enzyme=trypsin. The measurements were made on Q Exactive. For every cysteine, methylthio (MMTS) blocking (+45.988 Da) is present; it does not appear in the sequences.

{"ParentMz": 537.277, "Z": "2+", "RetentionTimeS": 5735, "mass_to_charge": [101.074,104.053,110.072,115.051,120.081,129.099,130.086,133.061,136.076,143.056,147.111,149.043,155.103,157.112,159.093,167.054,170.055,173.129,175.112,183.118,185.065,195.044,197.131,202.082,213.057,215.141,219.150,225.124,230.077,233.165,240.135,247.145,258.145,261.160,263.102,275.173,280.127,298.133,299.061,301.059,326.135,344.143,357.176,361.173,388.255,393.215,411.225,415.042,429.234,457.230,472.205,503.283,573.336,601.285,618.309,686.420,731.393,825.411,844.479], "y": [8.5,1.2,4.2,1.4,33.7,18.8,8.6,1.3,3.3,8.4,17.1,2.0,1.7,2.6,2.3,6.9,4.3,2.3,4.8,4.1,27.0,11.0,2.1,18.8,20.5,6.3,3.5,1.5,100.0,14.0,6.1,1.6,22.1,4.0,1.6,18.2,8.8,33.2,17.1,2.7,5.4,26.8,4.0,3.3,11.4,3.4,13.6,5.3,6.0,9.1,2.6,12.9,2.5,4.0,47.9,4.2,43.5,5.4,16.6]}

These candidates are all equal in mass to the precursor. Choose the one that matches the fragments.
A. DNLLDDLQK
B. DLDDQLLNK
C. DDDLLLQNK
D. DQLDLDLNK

Answer: A (DNLLDDLQK).

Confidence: 99%
Interpreted peaks:
y1-NH3 130.086
y1 147.111
a2 202.082
b2 230.077
y2-NH3 258.145
y2 275.173
b3-NH3 326.135
int LDD 344.143
int DLQ 357.176
y3 388.255
int LLDD 457.230
int DDLQ 472.205
y4 503.283
y5-NH3 601.285
y5 618.309
y6 731.393
y7 844.479